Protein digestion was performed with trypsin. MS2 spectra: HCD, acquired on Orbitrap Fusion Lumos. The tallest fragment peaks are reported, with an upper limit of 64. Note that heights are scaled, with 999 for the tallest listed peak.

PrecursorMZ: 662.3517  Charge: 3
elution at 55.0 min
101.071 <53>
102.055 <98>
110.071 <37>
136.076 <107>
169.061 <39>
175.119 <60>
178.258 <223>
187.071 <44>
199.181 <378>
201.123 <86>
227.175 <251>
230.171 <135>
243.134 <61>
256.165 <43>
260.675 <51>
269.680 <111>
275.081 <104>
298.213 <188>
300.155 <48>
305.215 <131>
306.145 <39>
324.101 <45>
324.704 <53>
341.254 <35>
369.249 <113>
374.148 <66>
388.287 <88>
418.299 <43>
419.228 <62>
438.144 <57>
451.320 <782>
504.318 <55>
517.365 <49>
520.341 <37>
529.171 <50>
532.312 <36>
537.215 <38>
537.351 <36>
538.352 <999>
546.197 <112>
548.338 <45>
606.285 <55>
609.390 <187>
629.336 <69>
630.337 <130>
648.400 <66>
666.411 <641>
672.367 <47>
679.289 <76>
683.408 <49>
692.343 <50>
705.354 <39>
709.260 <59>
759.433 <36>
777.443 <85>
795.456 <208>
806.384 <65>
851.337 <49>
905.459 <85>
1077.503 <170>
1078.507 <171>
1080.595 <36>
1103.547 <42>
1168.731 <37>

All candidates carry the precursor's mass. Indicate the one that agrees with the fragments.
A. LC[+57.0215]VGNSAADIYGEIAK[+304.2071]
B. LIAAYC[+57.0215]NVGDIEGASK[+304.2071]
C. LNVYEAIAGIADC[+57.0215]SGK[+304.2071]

B, that is, LIAAYC[+57.0215]NVGDIEGASK[+304.2071]. b and y ions with a match: 1 for A, 15 for B and 1 for C.

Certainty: 99%
What each peak is: 102.055 (imm(E)); 136.076 (imm(Y)); 169.061 (int(EG-H2O)); 187.071 (int(EG)); 199.181 (a2); 227.175 (b2); 243.134 (int(IE)); 256.165 (int(IAA)); 260.675 (y2-H2O(2+)); 269.680 (y2(2+)); 275.081 (int(C[+57.0215]N)); 298.213 (b3); 300.155 (int(IEG)); 305.215 (whole tag); 306.145 (int(AAY)); 324.101 (int(YC[+57.0215])); 324.704 (y4-H2O(2+)); 341.254 (a4); 369.249 (b4); 374.148 (int(C[+57.0215]NV)); 419.228 (int(IAAY)); 438.144 (int(YC[+57.0215]N)); 451.320 (y1); 504.318 (a5); 520.341 (y2-H2O); 532.312 (b5); 537.215 (int(YC[+57.0215]NV)); 538.352 (y2); 609.390 (y3); 648.400 (y4-H2O); 666.411 (y4); 692.343 (b6); 777.443 (y5-H2O); 795.456 (y5); 806.384 (b7); 905.459 (b8); 1077.503 (b10); 1078.507 (b10+i); 1080.595 (y8)